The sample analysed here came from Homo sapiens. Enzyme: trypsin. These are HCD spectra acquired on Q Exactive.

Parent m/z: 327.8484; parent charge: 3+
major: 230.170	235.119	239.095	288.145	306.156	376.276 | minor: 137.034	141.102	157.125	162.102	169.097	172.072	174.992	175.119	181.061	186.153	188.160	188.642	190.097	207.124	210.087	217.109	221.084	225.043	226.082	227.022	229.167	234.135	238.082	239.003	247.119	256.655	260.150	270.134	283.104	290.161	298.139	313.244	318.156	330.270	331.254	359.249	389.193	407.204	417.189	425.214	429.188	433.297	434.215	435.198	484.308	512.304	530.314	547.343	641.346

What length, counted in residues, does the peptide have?
The peptide has 7 residues.

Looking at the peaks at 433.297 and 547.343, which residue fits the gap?
For a gap of 114.046, the match is asparagine (N), with residue mass 114.043.

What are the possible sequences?
HPAENGK(tmt), probable, 95%

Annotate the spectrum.
288.145 (b3-H2O) | 230.170 (whole tag) | 235.119 (b2) | 376.276 (y1) | 306.156 (b3) | 433.297 (y2) | 530.314 (y3-NH3) | 169.097 (internal PA) | 435.198 (b4) | 417.189 (b4-H2O) | 141.102 (internal PA-CO) | 298.139 (internal PAE) | 217.109 (b2-H2O) | 172.072 (internal NG) | 207.124 (a2) | 188.642 (y1^2) | 359.249 (y1-NH3) | 407.204 (a4) | 547.343 (y3)

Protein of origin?
Beta-2-microglobulin (B2M, P61769), residues 33 to 39.

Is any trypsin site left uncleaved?
No missed cleavages.